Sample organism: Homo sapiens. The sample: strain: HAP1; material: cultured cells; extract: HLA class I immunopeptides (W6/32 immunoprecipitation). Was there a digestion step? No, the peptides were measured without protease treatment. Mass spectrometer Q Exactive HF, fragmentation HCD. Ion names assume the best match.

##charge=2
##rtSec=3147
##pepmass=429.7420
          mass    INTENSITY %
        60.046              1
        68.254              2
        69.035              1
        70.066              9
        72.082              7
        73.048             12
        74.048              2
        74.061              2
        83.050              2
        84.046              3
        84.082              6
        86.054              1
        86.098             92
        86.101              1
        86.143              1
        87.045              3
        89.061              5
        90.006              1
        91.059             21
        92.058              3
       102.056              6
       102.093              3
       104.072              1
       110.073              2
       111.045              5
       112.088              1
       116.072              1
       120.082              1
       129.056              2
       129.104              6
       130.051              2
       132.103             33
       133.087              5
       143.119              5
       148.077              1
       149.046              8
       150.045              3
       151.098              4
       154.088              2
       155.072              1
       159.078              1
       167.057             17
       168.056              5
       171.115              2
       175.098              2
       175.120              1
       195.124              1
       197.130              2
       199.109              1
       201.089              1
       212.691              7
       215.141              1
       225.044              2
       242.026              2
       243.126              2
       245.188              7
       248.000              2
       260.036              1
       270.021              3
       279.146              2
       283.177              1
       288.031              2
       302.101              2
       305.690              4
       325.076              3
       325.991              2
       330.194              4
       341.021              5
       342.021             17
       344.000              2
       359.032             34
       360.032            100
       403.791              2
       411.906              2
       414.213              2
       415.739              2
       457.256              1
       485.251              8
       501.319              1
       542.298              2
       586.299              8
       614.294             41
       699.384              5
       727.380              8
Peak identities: 132.10 [y1], 245.19 [y2], 414.21 [b4], 485.25 [b5], 243.13 [b5²⁺], 614.29 [b6], 727.38 [b7], 457.26 [a5], 586.30 [a6], 699.38 [a7], 84.05 [imm E-H2O], 86.10 [imm L/I], 102.06 [imm E], 112.09 [imm R-NH3]
Best match: REAGAELL (high, 90%) or EQRAEIL (very low, 5%)
Modifications: none
Chemical formula: C36H63N11O13
Monoisotopic mass: 857.4607 Da
Backbone bonds with an ion: 4 of 7
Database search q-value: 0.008
Precursor neutral mass: 857.469 Da
Residues the ladder does not order: R1-G4